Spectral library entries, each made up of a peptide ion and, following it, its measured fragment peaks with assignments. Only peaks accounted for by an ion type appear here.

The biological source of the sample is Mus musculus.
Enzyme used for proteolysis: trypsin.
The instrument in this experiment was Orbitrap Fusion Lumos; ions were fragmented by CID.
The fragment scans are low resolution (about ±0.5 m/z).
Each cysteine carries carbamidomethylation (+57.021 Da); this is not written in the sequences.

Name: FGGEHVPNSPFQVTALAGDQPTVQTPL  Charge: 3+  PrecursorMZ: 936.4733
330.1=0.04 [y3]
737.3=0.07 [y7-18]
755.3=0.08 [y7]
841.4=0.13 [b16(2+)]
877.1=0.27 [b17(2+)]
883.4=0.05 [y8]
905.5=0.08 [b18(2+)]
925.1=0.09 [b9]
1022.5=0.05 [b10]
1027.1=0.22 [b20(2+)]
1037.6=0.11 [y10-18]
1055.5=0.17 [y10]
1056.5=0.06 [y10 13C]
1126.5=0.10 [y11]
1127.5=0.08 [y11 13C]
1151.4=0.05 [b11-18]
1175.8=0.20 [b23(2+)]
1221.6=0.05 [y12-18]
1239.8=0.32 [b24(2+) or y12]
1281.4=0.14 [b25-18(2+)]
1290.3=1.00 [b25(2+)]
1411.7=0.04 [y14]
1412.6=0.04 [y14 13C]
Confidence: very high

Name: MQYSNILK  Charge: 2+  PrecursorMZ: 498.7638
423.1=0.38 [b3]
424.1=0.06 [b3 13C]
489.6=1.00 [parent-18(2+)]
556.3=0.12 [y5-18]
557.4=0.03 [y5-18 13C]
574.3=0.18 [y5]
575.3=0.04 [y5 13C]
Confidence: high